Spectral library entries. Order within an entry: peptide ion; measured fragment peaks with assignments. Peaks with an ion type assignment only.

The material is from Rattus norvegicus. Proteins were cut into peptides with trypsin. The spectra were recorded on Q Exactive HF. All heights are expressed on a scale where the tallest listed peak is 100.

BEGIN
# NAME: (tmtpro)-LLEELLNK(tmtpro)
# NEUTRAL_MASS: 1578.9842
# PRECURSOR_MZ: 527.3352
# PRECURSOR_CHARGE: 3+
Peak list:
789.468  100 [b4]; 565.363  51 [y2]; 660.425  45 [b3]; 902.552  24 [b5]; 531.383  23 [b2]; 418.299  22 [b1]; 451.320  21 [y1]; 678.447  16 [y3]; 761.473  11 [a4]; 305.215  10 [whole tag]
548.336  9 [y2-NH3]; 874.557  5 [a5]; 390.304  4 [a1]; 632.430  3 [a3]; 259.092  3 [internal EE]; 241.082  2 [internal EE-H2O]; 884.540  2 [b5-H2O]; 771.457  2 [b4-H2O]; 243.134  1 [internal LE]; 791.531  1 [y4]
215.139  1 [internal LE-CO]; 228.134  1 [internal LN]; 503.387  1 [a2]
END
Certainty: 99%